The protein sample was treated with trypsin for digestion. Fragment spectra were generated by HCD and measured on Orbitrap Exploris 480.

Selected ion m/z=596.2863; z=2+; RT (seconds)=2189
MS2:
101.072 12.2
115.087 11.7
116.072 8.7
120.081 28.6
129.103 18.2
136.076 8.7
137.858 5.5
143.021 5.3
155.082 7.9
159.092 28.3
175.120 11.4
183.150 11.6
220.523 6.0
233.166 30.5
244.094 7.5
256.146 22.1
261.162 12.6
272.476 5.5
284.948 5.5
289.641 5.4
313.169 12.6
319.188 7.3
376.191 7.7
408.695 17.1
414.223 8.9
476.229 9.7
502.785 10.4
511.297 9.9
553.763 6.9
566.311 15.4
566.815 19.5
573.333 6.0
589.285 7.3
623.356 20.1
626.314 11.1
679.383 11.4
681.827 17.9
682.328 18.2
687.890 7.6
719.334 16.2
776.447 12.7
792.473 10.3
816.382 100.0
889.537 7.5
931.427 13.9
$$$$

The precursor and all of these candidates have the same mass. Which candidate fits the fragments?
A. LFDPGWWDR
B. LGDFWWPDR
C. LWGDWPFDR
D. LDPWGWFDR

A fits best. Matched fragment ions of the b and y series: 7 for A, 1 for B, 1 for C and 1 for D.

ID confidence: 0.98
Labelled peaks: [(816.382, "y6"), (233.166, "a2"), (120.081, "Imm-F"), (159.092, "Imm-W"), (408.695, "y6 2+"), (719.334, "y5"), (931.427, "y7"), (261.162, "b2"), (175.120, "y1"), (476.229, "y3"), (155.082, "int(PG)"), (376.191, "b3")]